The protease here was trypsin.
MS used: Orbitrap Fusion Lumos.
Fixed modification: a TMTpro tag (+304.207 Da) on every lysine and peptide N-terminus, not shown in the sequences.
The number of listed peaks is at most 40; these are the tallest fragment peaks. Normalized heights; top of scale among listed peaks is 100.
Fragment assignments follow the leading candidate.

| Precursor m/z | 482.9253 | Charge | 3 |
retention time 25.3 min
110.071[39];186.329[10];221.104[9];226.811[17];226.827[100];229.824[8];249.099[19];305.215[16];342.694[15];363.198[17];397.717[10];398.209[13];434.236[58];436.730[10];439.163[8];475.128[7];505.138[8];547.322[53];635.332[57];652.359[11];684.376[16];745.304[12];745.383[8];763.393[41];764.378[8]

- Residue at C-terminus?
  Arginine [R].

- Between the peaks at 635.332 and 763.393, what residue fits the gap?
  Here the gap is 128.061, a match for glutamine (Q) with its residue mass of 128.059.

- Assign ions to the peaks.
  H immonium at 110.071 | tag ion at 305.215 | y6++ at 342.694 | y3 at 363.198 | y7-H2O++ at 397.717 | y7-NH3++ at 398.209 | y4 at 434.236 | y5 at 547.322 | b3 at 635.332 | y6 at 684.376 | b4-H2O at 745.383 | b4 at 763.393

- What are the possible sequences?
  NTDQHLATSR
Confidence: 99%
Competing matches: none in contention

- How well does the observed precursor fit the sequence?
  Since the calculated m/z is 482.9255, the error works out to -0.5 ppm.

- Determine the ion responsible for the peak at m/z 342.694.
  You are looking at y6++ at m/z 342.694, which corresponds to the last 6 residues (HLATSR), charge 2+.